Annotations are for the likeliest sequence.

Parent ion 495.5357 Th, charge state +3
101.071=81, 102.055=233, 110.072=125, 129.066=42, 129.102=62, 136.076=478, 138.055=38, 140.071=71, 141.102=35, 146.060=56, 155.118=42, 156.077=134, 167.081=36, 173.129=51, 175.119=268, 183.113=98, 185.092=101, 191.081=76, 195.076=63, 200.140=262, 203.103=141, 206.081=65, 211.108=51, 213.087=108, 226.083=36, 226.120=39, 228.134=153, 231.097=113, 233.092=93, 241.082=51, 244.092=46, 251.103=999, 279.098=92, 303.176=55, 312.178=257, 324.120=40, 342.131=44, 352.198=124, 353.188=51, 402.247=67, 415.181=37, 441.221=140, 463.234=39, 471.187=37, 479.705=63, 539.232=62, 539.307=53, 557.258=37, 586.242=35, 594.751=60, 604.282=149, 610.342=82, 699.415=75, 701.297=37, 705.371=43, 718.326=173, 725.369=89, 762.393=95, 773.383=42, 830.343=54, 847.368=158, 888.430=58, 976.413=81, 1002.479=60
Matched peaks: 175.119: y(1), 312.178: y(2), 441.221: y(3), 604.282: y(4), 718.326: y(5), 847.368: y(6), 976.413: y(7), 539.232: y(8)^2, 279.098: b(2), 701.297: y(5)-17, 830.343: y(6)-17, 415.181: y(6)-18^2, 479.705: y(7)-18^2, 594.751: y(9)-18^2, 251.103: a(2), 203.103: int. ET-28, 213.087: int. ET-18, 226.083: int. EN-18, 231.097: int. ET, 244.092: int. EN, 102.055: imm. E, 110.072: imm. H, 136.076: imm. Y
Proposed peptide: DYETEENYEHR
Estimated confidence: 99%
Competing matches: none in contention
Modifications: none | Formula: C62H85N17O26 | Calculated mass: 1483.5852 Da | Cleavages seen: 9 of 10 | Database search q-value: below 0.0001 | Protein: Serine/threonine-protein kinase PITSLRE (Pitslre, Q9VPC0) | Organism: Drosophila melanogaster | Precursor neutral mass: 1483.585 Da

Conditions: The sample was prepared from Drosophila melanogaster. Digested with trypsin. The mass spectrometer used was Q Exactive, with HCD as the fragmentation method.